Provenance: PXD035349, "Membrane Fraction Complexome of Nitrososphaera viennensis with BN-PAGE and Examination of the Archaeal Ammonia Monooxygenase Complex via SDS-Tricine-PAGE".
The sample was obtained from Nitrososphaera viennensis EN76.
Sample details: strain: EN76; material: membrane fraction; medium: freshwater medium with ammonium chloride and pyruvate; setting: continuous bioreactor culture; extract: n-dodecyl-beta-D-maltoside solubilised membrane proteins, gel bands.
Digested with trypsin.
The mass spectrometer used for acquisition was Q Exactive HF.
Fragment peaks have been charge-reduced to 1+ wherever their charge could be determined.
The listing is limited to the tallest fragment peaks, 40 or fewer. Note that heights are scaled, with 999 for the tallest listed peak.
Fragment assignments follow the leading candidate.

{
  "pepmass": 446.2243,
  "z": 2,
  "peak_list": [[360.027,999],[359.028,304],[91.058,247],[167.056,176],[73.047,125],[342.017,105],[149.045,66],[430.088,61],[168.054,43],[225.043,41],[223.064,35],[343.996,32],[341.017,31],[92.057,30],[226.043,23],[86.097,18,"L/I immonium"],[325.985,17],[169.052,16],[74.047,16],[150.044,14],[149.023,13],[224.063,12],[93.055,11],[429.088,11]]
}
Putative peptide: SDITQAEK
Confidence in the match: 60%
Other candidates: none